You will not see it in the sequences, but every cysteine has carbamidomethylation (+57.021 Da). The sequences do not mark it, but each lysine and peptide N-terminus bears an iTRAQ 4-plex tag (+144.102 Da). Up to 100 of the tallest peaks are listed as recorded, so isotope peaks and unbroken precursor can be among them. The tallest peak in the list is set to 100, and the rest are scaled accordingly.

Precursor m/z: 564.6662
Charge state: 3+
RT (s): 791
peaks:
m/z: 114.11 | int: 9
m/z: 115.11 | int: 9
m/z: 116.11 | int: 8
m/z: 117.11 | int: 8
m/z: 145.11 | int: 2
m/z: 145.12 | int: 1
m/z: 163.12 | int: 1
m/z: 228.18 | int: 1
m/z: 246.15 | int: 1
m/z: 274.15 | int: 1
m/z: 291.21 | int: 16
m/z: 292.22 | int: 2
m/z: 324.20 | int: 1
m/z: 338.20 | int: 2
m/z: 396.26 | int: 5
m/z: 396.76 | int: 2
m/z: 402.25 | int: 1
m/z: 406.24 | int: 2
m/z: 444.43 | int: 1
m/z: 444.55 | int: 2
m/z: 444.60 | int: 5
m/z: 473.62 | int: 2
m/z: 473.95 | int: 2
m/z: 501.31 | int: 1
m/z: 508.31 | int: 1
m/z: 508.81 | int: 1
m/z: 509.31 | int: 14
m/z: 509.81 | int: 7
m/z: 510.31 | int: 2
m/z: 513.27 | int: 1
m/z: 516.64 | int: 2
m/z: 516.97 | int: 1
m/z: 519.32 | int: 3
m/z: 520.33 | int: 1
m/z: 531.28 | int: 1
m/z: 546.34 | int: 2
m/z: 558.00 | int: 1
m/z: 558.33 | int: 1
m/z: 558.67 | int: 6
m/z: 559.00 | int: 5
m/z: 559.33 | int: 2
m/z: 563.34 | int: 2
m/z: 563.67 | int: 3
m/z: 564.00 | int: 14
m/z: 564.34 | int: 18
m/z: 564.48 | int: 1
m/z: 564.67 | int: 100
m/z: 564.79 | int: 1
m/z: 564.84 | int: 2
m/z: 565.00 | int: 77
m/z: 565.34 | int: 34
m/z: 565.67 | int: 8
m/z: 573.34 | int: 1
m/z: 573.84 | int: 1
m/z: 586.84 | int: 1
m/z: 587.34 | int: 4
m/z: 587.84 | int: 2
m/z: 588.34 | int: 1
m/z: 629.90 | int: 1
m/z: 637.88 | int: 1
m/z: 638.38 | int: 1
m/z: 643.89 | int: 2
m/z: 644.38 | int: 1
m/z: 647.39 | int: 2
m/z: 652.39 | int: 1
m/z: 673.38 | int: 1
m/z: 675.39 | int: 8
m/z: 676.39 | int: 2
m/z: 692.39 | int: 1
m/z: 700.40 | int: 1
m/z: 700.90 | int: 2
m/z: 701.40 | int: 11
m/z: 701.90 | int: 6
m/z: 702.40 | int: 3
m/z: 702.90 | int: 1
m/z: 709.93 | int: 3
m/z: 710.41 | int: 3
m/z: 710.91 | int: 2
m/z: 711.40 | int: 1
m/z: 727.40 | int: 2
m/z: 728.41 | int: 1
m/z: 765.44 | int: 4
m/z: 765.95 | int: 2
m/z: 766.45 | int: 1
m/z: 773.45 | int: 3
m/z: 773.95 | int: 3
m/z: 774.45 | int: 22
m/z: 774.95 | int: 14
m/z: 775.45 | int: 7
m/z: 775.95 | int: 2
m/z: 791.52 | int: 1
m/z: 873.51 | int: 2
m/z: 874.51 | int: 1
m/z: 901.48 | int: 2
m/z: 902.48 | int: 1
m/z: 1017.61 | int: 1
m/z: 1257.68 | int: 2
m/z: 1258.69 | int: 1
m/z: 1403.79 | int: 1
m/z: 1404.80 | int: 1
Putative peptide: EKEPEKLDK (probable)
Chemical formula: C64[13C]12H130N16[15N]4O22; Monoisotopic mass: 1690.9953 Da; Error: -10.9 ppm; Explained intensity: 73%; Bond coverage: 7 of 8; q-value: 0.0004; Organism: Homo sapiens; Neutral mass: 1690.977 Da; Residues the ladder does not order: P4-E5
Ion assignments:
- y1, 291.21
- y2, 406.24
- y3, 519.32
- y4, 791.52
- y4^2, 396.26
- y6, 1017.61
- y6^2, 509.31
- y8^2, 709.93
- y8^3, 473.62
- b1, 274.15
- b2, 546.34
- b3, 675.39
- b3^2, 338.20
- b5, 901.48
- b6^2, 587.34
- b7^2, 643.89
- b8^2, 701.40
- y3-H2O, 501.31
- b8-H2O^2, 692.39
- a1, 246.15
- a3, 647.39
- precursor-H2O^3, 558.67
- precursor^3, 564.67
- internal-KE, 402.25
- internal-PEKLD, 727.40
- reporter ion, 114.11
- reporter ion, 115.11
- reporter ion, 116.11
- reporter ion, 117.11
- y1 iso1, 292.22
- y4^2 iso1, 396.76
- y8^3 iso1, 473.95
- y6^2 iso1, 509.81
- y6^2 iso2, 510.31
- y3 iso1, 520.33
- precursor-H2O^3 iso1, 559.00
- precursor-H2O^3 iso2, 559.33
- precursor^3 iso1, 565.00
- precursor^3 iso2, 565.34
- precursor^3 iso3, 565.67
- b6^2 iso1, 587.84
- b6^2 iso2, 588.34
- b7^2 iso1, 644.38
- b3 iso1, 676.39
- b8^2 iso1, 701.90
- b8^2 iso2, 702.40
- b8^2 iso3, 702.90
- internal-PEKLD iso1, 728.41
- b5 iso1, 902.48

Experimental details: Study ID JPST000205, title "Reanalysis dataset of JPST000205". The sample was prepared from Homo sapiens. Quantitative proteomics comparing a metastatic clone of the colorectal cancer cell line HCT116 with its non-metastatic parent clone. Samples were iTRAQ 4-plex labelled (metastatic: 116/117. The sample: strain: HCT116; material: cells; health: colorectal cancer; itraq mix: metastatic clone (116, 117) vs non-metastatic parent clone (114, 115). Proteolysis: trypsin. Tandem mass spectra were obtained on LTQ Orbitrap Velos.